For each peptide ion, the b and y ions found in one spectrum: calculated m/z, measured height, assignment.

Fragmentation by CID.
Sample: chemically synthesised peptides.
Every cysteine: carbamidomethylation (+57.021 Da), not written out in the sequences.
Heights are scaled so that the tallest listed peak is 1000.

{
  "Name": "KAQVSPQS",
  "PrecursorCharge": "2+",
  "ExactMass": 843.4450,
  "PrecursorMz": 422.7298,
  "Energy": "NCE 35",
  "productMz": [200.139,214.137,234.108,306.179,328.198,331.161,370.208,418.193,427.266,514.298,517.262,611.351,645.320,716.357,739.410],
  "ab": [45,1,70,15,77,293,1000,6,55,406,91,28,16,7,433],
  "assignment": ["b2","b4^2","y2","b6^2","b3","y3","b7^2","y4","b4","b5","y5","b6","y6","y7","b7"]
}

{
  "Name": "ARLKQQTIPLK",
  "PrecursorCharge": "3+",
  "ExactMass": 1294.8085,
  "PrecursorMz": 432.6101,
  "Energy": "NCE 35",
  "productMz": [147.113,171.118,179.128,228.146,235.166,235.670,260.197,286.194,299.195,341.230,350.224,357.250,363.224,413.748,414.253,469.325,470.290,470.334,478.300,518.817,534.842,571.381,575.359,597.383,699.440,725.442,826.489,827.499,939.573,1036.626,1068.678],
  "ab": [438,14,4,128,24,24,95,3,173,235,22,649,75,115,122,685,1000,1000,39,552,136,273,779,106,150,51,15,24,138,14,1],
  "assignment": ["y1","b3^2","y3^2","b2","b4^2","y4^2","y2","y5^2","b5^2","b3","y6^2","y3","b6^2","b7^2","y7^2","b4","b8^2","y4","y8^2","b9^2","y9^2","y5","b10^2","b5","y6","b6","b7","y7","b8","b9","y9"]
}

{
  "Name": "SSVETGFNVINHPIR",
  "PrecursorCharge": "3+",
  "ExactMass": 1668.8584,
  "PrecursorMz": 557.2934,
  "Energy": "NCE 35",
  "productMz": [175.071,175.119,193.132,274.140,288.203,375.224,385.256,403.182,424.759,481.780,504.230,522.315,555.314,583.825,634.349,636.358,643.312,691.839,698.870,708.320,748.381,748.404,749.442,791.920,822.363,848.510,921.431,962.553,1034.515],
  "ab": [70,70,7,36,6,64,60,153,35,59,89,99,1,387,837,32,9,12,823,9,1000,1000,103,28,6,5,5,2,1],
  "assignment": ["b2","y1","y3^2","b3","y2","y6^2","y3","b4","y7^2","y8^2","b5","y4","y9^2","y10^2","y11^2","y5","b12^2","b13^2","y12^2","b7","b14^2","y13^2","y6","y14^2","b8","y7","b9","y8","b10"]
}

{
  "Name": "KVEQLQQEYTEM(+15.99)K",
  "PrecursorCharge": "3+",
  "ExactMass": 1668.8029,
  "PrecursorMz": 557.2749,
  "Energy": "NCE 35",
  "productMz": [212.099,228.171,243.140,262.623,294.148,299.682,344.155,357.213,363.711,408.676,423.191,427.740,472.705,485.272,492.261,524.238,536.734,573.793,593.276,598.356,624.317,657.306,687.302,721.827,726.414,762.356,771.361,816.344,854.473,944.403,983.516,1072.462,1146.579,1376.669],
  "ab": [10,46,14,22,68,61,98,179,420,42,149,403,386,288,552,587,274,203,115,521,136,139,1000,86,527,144,12,496,94,396,74,8,7,1],
  "assignment": ["y3^2","b2","b4^2","y4^2","y2","b5^2","y5^2","b3","b6^2","y6^2","y3","b7^2","y7^2","b4","b8^2","y4","y8^2","b9^2","y9^2","b5","b10^2","y10^2","y5","y11^2","b6","b12^2","y12^2","y6","b7","y7","b8","y8","b9","b11"]
}

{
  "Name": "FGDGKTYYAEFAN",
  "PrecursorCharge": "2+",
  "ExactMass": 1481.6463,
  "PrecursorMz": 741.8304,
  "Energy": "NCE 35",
  "productMz": [320.124,351.166,377.146,385.179,480.209,502.230,505.241,551.246,553.761,566.751,582.272,606.288,639.786,640.285,668.296,675.804,714.309,769.352,877.373,932.415,978.420,1003.452,1106.515,1132.495,1163.537,1278.564,1279.563,1335.585,1350.600],
  "ab": [46,91,16,3,50,14,124,70,13,213,35,90,26,758,39,1000,92,260,26,471,20,436,8,762,31,12,168,3,23],
  "assignment": ["b3","y3","b4","b7^2","y4","b9^2","b5","y5","y9^2","b10^2","y10^2","b6","y11^2","b11^2","y12^2","b12^2","y6","b7","y7","b8","y8","b9","y9","b10","y10","y11","b11","y12","b12"]
}

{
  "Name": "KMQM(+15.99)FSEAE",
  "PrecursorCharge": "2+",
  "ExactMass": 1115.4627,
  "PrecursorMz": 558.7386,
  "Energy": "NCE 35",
  "productMz": [219.098,260.143,268.122,348.140,385.172,388.201,435.172,449.694,485.212,535.237,582.241,682.305,729.276,769.337,857.335,898.380,969.417,988.375],
  "ab": [333,45,9,93,33,143,345,64,544,578,341,305,147,264,45,825,1000,3],
  "assignment": ["y2","b2","b4^2","y3","b6^2","b3","y4","b7^2","b8^2","b4","y5","b5","y6","b6","y7","b7","b8","y8"]
}

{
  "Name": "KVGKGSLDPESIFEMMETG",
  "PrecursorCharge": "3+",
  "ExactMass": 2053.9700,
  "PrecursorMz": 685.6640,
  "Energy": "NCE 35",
  "productMz": [228.171,279.174,285.192,306.130,335.716,393.229,413.287,437.170,470.309,506.277,549.793,557.341,568.211,606.335,670.425,697.253,744.391,785.452,809.911,844.322,875.431,882.504,885.900,914.411,939.952,957.406,963.945,990.476,1011.547,1044.438,1098.579,1173.480,1211.663,1270.533,1358.731,1385.560,1585.676],
  "ab": [7,2,8,14,2,76,9,18,17,39,31,27,38,120,54,12,74,88,292,48,328,14,29,14,1000,16,32,22,10,14,6,1,3,12,1,2,1],
  "assignment": ["b2","b6^2","b3","y3","b7^2","b8^2","b4","y4","b5","b10^2","b11^2","b6","y5","b12^2","b7","y6","b14^2","b8","b15^2","y7","b16^2","b9","y16^2","y17^2","b17^2","y8","y18^2","b18^2","b10","y9","b11","y10","b12","y11","b13","y12","y14"]
}

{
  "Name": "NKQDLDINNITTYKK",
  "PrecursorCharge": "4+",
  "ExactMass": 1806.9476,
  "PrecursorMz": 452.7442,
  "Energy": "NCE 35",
  "productMz": [138.108,147.113,180.444,186.106,214.127,243.145,243.619,251.822,270.163,275.208,289.836,300.161,320.687,327.850,357.674,365.545,371.204,377.229,403.887,414.217,434.250,438.271,441.582,471.238,486.231,491.272,522.611,528.259,539.319,547.814,554.621,565.309,584.801,599.315,605.327,635.325,640.366,714.342,719.383,753.451,767.381,783.412,827.426,831.428,867.493,941.469,981.536,1055.512],
  "ab": [1,2,1,2,2,23,23,1,4,2,2,97,4,5,129,53,9,7,68,36,34,14,23,9,172,134,22,15,14,277,3,17,5,29,1000,2,17,36,5,1,1,1,1,1,1,1,1,1],
  "assignment": ["y2^2","y1","y4^3","b3^2","y5^3","b2","b4^2","y6^3","y4^2","y2","y7^3","b5^2","y5^2","y8^3","b6^2","y9^3","b3","y6^2","y10^3","b7^2","y7^2","y3","y11^3","b8^2","b4","y8^2","y13^3","b9^2","y4","y9^2","b14^3","y14^3","b10^2","b5","y10^2","b11^2","y5","b6","y12^2","y6","b13^2","y13^2","b7","b14^2","y7","b8","y8","b9"]
}

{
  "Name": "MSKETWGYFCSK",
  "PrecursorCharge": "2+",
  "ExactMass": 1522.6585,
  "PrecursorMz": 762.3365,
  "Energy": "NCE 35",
  "productMz": [219.080,234.145,347.175,381.168,382.176,394.175,474.208,476.217,492.218,541.244,565.752,577.265,589.253,653.300,689.284,696.816,704.307,763.344,820.366,947.408,983.429,1048.456,1130.498,1177.498,1290.528,1305.593,1377.560,1392.625],
  "ab": [4,34,87,19,4,202,20,396,4,492,4,171,5,1000,18,427,215,1,66,800,205,987,119,660,79,48,55,41],
  "assignment": ["b2","y2","b3","y6^2","b6^2","y3","y7^2","b4","b8^2","y4","b9^2","b5","y9^2","y10^2","b11^2","y11^2","y5","b6","b7","y7","b8","y8","b9","y9","b10","y10","b11","y11"]
}

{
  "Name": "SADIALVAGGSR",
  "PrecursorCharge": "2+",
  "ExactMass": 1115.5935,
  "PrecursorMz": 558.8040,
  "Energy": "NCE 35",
  "productMz": [159.076,175.119,262.151,273.653,274.103,319.172,330.195,376.194,387.187,422.256,447.231,458.225,479.769,515.288,546.299,571.309,659.383,670.377,730.421,741.414,798.436,843.505,855.457,942.489,958.532,1029.569],
  "ab": [2,19,62,2,72,196,4,1000,105,14,492,203,13,14,400,175,292,394,289,790,203,32,96,63,43,17],
  "assignment": ["b2","y1","y2","y6^2","b3","y3","y7^2","y4","b4","y9^2","y5","b5","y10^2","y11^2","y6","b6","y7","b7","y8","b8","b9","y9","b10","b11","y10","y11"]
}